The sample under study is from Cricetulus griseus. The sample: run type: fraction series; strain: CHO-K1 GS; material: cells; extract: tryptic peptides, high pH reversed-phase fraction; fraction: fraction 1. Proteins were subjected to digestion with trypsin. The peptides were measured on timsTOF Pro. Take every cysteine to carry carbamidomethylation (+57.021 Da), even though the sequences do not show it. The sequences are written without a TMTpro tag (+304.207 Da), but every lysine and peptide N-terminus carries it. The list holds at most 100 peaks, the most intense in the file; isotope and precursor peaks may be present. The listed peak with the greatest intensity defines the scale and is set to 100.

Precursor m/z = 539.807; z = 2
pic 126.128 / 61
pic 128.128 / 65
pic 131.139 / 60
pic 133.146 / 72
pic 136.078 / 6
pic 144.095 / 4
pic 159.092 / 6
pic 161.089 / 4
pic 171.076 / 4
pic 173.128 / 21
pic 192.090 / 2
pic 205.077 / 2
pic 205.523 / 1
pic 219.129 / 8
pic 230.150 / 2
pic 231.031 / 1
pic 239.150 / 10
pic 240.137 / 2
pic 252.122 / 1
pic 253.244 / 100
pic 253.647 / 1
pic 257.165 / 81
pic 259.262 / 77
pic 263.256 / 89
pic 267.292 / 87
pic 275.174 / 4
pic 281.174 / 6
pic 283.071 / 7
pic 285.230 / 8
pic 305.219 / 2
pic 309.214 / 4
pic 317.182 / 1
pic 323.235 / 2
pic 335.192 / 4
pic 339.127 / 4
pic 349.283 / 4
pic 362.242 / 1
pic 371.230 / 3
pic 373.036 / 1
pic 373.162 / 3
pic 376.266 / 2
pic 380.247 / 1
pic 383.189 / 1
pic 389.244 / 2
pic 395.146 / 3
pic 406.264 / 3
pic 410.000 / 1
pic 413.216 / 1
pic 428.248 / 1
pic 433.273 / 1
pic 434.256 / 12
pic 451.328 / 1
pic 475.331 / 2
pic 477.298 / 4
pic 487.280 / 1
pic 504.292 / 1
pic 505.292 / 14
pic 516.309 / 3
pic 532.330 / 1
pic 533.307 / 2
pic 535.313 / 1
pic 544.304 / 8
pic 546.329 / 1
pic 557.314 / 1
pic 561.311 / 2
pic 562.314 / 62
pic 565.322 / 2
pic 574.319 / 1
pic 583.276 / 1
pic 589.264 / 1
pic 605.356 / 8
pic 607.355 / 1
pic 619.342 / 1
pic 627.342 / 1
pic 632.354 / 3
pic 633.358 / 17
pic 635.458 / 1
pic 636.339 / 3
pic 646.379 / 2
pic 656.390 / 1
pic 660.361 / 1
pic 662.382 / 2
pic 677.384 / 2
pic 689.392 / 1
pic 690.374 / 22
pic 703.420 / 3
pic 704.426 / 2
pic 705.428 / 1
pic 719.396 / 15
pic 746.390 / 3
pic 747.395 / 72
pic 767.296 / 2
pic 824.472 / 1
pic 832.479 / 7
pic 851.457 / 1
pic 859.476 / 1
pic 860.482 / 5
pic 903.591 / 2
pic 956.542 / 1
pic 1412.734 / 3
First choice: EAGAGGLSI [almost certain]
Mods: only the fixed ones | Molecular formula: C40[13C]7H80N10[15N]2O16 | Theoretical neutral mass: 1077.5991 Da | Bonds covered: 7 of 8 | Measured neutral mass: 1077.599 Da
Assignments: y4 at 389.244 | y7 at 574.319 | b1 at 434.256 | b2 at 505.292 | b3 at 562.314 | b4 at 633.358 | b5 at 690.374 | b6 at 747.395 | b7 at 860.482 | y4-18 at 371.230 | y5-18 at 428.248 | y8-18 at 627.342 | b2-18 at 487.280 | b3-18 at 544.304 | a1 at 406.264 | a2 at 477.298 | a4 at 605.356 | a5 at 662.382 | a6 at 719.396 | a7 at 832.479 | tag reporter at 126.128 | tag reporter at 128.128 | tag reporter at 131.139 | tag reporter at 133.146